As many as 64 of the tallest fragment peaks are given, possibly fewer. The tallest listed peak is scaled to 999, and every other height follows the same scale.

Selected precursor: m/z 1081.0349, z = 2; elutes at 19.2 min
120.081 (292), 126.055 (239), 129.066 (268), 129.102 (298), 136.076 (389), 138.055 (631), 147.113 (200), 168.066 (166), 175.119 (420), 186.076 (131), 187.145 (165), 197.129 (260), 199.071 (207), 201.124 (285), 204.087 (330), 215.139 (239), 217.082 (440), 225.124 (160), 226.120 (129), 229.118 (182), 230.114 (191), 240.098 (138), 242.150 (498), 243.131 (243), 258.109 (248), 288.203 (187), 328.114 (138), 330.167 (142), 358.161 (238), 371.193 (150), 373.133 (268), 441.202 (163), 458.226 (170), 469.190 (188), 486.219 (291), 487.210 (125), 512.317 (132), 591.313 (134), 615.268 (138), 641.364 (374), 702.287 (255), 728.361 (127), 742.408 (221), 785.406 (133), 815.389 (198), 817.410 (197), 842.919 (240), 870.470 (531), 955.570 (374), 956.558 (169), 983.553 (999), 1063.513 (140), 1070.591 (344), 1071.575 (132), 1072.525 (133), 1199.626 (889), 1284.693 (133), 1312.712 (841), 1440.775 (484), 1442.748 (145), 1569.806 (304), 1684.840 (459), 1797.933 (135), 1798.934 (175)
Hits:
  IRELETQISELQEDLESE, probability 99%
Formula: C90H149N23O38
Calculated mass: 2160.0434 Da
Bond coverage: 12 of 17
Measured neutral mass: 2160.055 Da
Order not fixed by the main ion series: I1-L4, E16-E18
Marked peaks: 512.32 = b4, 641.36 = b5, 742.41 = b6, 870.47 = b7, 983.55 = b8, 1070.59 = b9, 1199.63 = b10, 1312.71 = b11, 1440.78 = b12, 1569.81 = b13, 785.41 = b13 2+, 1684.84 = b14, 842.92 = b14 2+, 1797.93 = b15, 217.08 = y2-H2O, 591.31 = b10-H2O 2+, 1072.53 = precursor-NH3 2+, 330.17 = ISE internal, 358.16 = EDL internal, 371.19 = ELQ internal, 373.13 = QED internal, 458.23 = QISE internal, 486.22 = LQED internal, 1798.93 = b15 isotope

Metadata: Experimental condition: strain: H9c2. The protein sample was treated with trypsin for digestion. The technique used to fragment the peptides was HCD.